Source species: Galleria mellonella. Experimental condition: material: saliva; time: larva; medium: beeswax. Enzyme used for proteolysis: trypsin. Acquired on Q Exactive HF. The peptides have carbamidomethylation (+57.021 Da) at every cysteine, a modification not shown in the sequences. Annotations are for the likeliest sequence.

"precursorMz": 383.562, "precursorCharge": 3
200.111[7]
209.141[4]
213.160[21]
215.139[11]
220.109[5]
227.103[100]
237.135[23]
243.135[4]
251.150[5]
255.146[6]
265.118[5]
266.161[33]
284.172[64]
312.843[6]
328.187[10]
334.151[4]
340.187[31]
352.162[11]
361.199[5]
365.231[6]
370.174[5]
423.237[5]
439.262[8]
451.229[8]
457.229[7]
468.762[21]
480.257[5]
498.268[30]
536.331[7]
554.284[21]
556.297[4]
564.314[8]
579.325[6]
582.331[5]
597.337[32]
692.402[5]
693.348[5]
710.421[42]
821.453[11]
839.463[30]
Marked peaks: 209.14 (internal VH-CO); 213.16 (b_2); 215.14 (internal EI-CO); 227.10 (internal PE); 237.14 (internal VH); 243.14 (internal EI); 266.16 (y_2-H2O); 284.17 (y_2); 312.84 (y_8(3+)); 328.19 (internal IVD); 340.19 (internal LPE); 352.16 (internal DVH); 365.23 (y_3-H2O); 451.23 (internal VDVH); 457.23 (internal EIVD); 468.76 (y_8(2+)); 480.26 (y_4-H2O); 498.27 (y_4); 554.28 (internal PEIVD); 579.33 (y_5-H2O); 597.34 (y_5); 710.42 (y_6); 821.45 (y_7-H2O); 839.46 (y_7)
Likeliest peptide: VLPEIVDVHK, confident
Calculated mass: 1147.6601 Da
Matched intensity: 86%
Backbone bonds with an ion: 6 of 9
Measured neutral mass: 1147.664 Da